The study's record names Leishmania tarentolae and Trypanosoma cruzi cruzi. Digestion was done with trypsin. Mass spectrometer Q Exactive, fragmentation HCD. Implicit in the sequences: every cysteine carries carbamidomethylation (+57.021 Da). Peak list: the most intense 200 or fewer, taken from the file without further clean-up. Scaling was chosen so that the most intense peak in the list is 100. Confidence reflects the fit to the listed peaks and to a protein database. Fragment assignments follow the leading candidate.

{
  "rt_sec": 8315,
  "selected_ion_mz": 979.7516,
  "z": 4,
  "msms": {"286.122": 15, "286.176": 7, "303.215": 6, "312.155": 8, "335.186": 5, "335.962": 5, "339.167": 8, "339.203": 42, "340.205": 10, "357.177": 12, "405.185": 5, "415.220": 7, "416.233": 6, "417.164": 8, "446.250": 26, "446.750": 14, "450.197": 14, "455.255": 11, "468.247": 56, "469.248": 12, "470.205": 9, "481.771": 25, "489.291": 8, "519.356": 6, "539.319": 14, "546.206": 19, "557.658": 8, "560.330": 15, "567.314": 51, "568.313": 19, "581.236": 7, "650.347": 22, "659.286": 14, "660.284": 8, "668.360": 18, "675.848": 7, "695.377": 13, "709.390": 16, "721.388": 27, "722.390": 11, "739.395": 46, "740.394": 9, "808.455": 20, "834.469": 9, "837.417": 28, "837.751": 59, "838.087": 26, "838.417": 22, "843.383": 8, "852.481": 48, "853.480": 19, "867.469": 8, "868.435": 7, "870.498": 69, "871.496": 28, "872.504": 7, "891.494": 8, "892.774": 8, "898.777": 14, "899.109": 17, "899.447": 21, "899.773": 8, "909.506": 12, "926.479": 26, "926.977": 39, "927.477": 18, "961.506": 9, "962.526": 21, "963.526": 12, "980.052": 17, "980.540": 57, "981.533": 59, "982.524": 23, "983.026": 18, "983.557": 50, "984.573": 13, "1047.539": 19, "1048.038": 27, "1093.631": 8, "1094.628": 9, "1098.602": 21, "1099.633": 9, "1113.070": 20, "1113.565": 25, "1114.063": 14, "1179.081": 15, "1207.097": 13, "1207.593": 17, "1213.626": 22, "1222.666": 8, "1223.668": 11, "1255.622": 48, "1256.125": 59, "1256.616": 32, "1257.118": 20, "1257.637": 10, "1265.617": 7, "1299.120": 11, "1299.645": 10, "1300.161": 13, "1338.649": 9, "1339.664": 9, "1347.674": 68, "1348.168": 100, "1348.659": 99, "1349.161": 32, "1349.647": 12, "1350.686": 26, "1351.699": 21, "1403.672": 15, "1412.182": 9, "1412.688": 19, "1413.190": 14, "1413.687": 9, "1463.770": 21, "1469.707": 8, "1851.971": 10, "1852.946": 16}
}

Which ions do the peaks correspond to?
303.215 (y2 +KR); 489.291 (y3 +W); 560.330 (y4 +A); 870.498 (y7 +PNV); 1098.602 (y9 +DI); 1213.626 (y10 +D); 1350.686 (y11 +H); 675.848 (y11++); 1463.770 (y12 +L); 1851.971 (y16); 926.479 (y16++); 1047.539 (y18++ +EI); 1113.070 (y19++ +M); 1207.097 (y21++ +GM); 1255.622 (y22++ +P); 837.417 (y22+++); 1299.120 (y23++ +S); 1347.674 (y24++ +P); 898.777 (y24+++); 1412.182 (y25++ +E); 339.203 (b3 +LQP); 709.390 (b6 +LQE); 808.455 (b7 +V); 909.506 (b8 +T); 1093.631 (b10 +AI); 1222.666 (b11 +E); 1338.649 (y24-H2O++); 1403.672 (y25-NH3++); 891.494 (b8-H2O); 962.526 (b9-H2O); 286.122 (int. PGM); 286.176 (int. TAI); 339.167 (int. PSPG); 357.177 (int. QEV); 415.220 (int. TAIE); 417.164 (int. PGMM); 468.247 (int. PLQE); 470.205 (int. PSPGM); 546.206 (int. PGMME); 567.314 (int. PLQEV); 659.286 (int. PGMMEI); 668.360 (int. PLQEVT); 340.205 (b3 13C); 469.248 (int. PLQE 13C); 568.313 (int. PLQEV 13C); 660.284 (int. PGMMEI 13C); 837.751 (y22+++ 13C); 838.087 (y22+++ 13C2); 838.417 (y22+++ 13C3); 871.496 (y7 13C); 872.504 (y7 13C2); 899.109 (y24+++ 13C); 899.447 (y24+++ 13C2); 899.773 (y24+++ 13C3); 926.977 (y16++ 13C); 927.477 (y16++ 13C2); 963.526 (b9-H2O 13C); 1048.038 (y18++ 13C); 1094.628 (b10 13C); 1113.565 (y19++ 13C); 1114.063 (y19++ 13C2); 1207.593 (y21++ 13C); 1223.668 (b11 13C); 1256.125 (y22++ 13C); 1256.616 (y22++ 13C2); 1257.118 (y22++ 13C3); 1348.168 (y24++ 13C); 1348.659 (y24++ 13C2); 1349.161 (y24++ 13C3); 1351.699 (y11 13C); 1412.688 (y25++ 13C); 1413.190 (y25++ 13C2); 1413.687 (y25++ 13C3)

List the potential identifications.
1. LQPLQEVTAIEPSPGMMEIGTMVLHDDIPNVAWKR (almost certain)

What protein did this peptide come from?
Mitochondrial small ribosomal subunit Rsm22 (LtaPh_2403200, A0A640KIN5, Leishmania tarentolae), residues 479 to 513.

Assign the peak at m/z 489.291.
It is y3 at m/z 489.291: the last 3 residues (WKR), charge 1+.

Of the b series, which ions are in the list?
b3, b6, b7, b8, b10 and b11.

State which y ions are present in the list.
y2, y3, y4, y7, y9, y10, y11, y12, y16, y18, y19, y21, y22, y23, y24 and y25.